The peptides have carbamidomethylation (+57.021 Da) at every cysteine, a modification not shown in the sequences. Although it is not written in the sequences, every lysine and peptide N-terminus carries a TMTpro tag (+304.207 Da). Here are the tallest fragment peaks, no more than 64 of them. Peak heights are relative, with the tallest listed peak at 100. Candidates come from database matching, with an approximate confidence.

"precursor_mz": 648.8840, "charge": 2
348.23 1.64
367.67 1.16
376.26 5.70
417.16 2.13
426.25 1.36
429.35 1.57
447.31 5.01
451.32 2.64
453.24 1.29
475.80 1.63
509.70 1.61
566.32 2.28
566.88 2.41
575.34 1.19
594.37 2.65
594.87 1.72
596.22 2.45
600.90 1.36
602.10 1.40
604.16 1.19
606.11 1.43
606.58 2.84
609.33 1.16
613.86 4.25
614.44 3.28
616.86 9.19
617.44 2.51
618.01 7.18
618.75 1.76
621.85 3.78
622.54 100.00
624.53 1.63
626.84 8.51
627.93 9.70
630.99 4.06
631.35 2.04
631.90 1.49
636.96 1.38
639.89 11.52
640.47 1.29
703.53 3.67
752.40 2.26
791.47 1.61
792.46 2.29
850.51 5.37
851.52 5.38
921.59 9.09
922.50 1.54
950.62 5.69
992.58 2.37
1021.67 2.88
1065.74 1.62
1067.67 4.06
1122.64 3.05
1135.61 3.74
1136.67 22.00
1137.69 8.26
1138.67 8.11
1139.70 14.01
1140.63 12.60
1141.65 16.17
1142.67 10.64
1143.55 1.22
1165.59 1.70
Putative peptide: AAFGTVVATR (secure)
Formula: C52[13C]7H98N14[15N]2O16; Calculated mass: 1295.7522 Da; Error: +0.9 ppm; Share of listed intensity explained: 18%; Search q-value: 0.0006; Protein match: Aminoglycoside phosphotransferase (KY5_0982c, A0A291Q2K8); Protein positions: 203-212; Precursor neutral mass: 1295.753 Da
Annotated peaks:
| m/z | ion |
|---|---|
| 376.26 | b1 |
| 447.31 | b2 |
| 566.32 | a3 |
| 594.37 | b3 |
| 639.89 | precursor-H2O^2 |
| 703.53 | y7 |
| 752.40 | b5 |
| 850.51 | y8 |
| 851.52 | b6 |
| 921.59 | y9 |
| 922.50 | y9 iso1 |
| 950.62 | b7 |
| 1021.67 | b8 |
| 1122.64 | b9 |

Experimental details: Source species: Streptomyces formicae. The sample: material: whole-cell biomass; medium: SFM agar; time: 5 days growth. Protease used: trypsin. The mass spectrometer used was Orbitrap Eclipse, with CID as the fragmentation method. Fragment m/z values are accurate only to about 0.5.